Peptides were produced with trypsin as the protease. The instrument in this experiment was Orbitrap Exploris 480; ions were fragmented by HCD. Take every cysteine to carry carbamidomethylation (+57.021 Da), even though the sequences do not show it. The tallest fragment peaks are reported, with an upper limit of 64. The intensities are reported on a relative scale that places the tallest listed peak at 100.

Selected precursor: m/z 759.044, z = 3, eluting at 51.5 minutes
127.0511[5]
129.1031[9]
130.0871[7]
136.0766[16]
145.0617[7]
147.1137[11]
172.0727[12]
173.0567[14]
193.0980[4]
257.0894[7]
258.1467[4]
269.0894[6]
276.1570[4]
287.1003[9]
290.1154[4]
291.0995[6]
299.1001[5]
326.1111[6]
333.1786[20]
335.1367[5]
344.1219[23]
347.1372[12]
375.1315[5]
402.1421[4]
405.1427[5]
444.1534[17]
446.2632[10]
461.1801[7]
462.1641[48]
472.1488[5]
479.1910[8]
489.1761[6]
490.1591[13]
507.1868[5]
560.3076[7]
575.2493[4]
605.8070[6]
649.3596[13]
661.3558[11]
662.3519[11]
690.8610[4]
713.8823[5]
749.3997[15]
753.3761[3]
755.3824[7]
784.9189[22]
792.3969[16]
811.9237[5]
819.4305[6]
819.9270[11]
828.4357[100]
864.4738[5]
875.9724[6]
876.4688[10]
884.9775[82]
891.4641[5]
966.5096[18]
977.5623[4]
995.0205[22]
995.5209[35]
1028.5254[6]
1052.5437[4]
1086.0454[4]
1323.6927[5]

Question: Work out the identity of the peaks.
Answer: 147.1137 -> y1, 276.1570 -> y2, 333.1786 -> y3, 446.2632 -> y4, 560.3076 -> y5, 661.3558 -> y6, 792.3969 -> y7, 891.4641 -> y8, 1028.5254 -> y9, 649.3596 -> y11++, 713.8823 -> y12++, 749.3997 -> y13++, 784.9189 -> y14++, 828.4357 -> y15++, 884.9775 -> y16++, 966.5096 -> y17++, 995.0205 -> y18++, 173.0567 -> b2, 287.1003 -> b3, 344.1219 -> b4, 507.1868 -> b5, 129.1031 -> y1-H2O, 130.0871 -> y1-NH3, 258.1467 -> y2-H2O, 819.4305 -> y15-H2O++, 819.9270 -> y15-NH3++, 875.9724 -> y16-H2O++, 876.4688 -> y16-NH3++, 269.0894 -> b3-H2O, 326.1111 -> b4-H2O, 489.1761 -> b5-H2O, 490.1591 -> b5-NH3, 145.0617 -> a2, 479.1910 -> a5, 753.3761 -> parent-NH3+++, 172.0727 -> GN internal, 335.1367 -> NGY internal, 136.0766 -> imm(Y), 995.5209 -> y18++ isotope

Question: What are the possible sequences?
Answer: DGNGYISAAELRHVMTNLGEK - 99%